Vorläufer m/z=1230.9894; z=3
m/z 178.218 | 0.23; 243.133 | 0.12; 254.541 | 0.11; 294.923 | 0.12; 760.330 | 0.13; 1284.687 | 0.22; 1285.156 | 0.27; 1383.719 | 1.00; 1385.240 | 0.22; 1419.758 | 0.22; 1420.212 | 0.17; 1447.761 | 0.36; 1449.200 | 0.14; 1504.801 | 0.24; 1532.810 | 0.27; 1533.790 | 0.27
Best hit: LELASLGLGAPTPPSGLSQGPTSWLRPPPTSPGPQAR (prob. 0.60)
Neutral mass: 3689.946 Da
Labelled peaks: 1383.719 is y27(2+) | 1447.761 is y29(2+) | 1533.790 is b31(2+) | 1532.810 is y31(2+) | 1284.687 is y25(2+) | 243.133 is b2

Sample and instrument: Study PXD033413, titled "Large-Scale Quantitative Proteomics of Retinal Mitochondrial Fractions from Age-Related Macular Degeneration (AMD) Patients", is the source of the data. The analysed material came from Homo sapiens. Sample details: material: retinal pigment epithelium, organelle-enriched fraction; clinical group: early AMD (Minnesota Grading System stage 2). Proteolysis: trypsin. Analysis was carried out on Orbitrap Fusion Lumos.